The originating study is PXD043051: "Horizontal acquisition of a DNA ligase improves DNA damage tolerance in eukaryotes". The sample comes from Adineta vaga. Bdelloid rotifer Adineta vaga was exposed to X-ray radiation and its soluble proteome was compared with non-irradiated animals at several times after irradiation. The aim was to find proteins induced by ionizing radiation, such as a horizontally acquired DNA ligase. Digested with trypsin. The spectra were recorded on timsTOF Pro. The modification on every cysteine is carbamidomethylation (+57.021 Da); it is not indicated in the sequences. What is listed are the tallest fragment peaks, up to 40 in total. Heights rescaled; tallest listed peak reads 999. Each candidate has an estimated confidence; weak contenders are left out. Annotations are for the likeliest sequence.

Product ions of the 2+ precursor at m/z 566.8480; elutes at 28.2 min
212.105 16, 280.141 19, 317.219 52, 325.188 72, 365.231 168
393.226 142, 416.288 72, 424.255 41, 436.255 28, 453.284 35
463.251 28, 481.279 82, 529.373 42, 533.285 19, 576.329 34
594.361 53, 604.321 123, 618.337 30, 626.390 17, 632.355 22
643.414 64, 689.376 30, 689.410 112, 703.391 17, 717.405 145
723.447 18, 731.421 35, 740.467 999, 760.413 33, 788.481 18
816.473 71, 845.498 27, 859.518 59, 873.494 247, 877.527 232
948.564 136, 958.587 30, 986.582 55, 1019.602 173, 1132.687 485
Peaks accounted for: 317.219 (y3), 416.288 (y4), 529.373 (y5), 643.414 (y6), 740.467 (y7), 877.527 (y8), 948.564 (y9), 1019.602 (y10), 393.226 (b4), 604.321 (b6), 717.405 (b7), 816.473 (b8), 873.494 (b9), 986.582 (b10), 626.390 (y6-NH3), 723.447 (y7-NH3), 365.231 (a4), 576.329 (a6), 689.410 (a7), 788.481 (a8), 845.498 (a9), 958.587 (a10), 1132.687 (parent), 212.105 (internal PN), 280.141 (internal AAH), 325.188 (internal PNI), 424.255 (internal PNIV), 481.279 (internal PNIVG), 594.361 (internal PNIVGI)
Rank 1: LAAHPNIVGIK [0.99]
Molecular formula: C52H89N15O13
Calculated mass: 1131.6764 Da
Residues the ladder does not order: none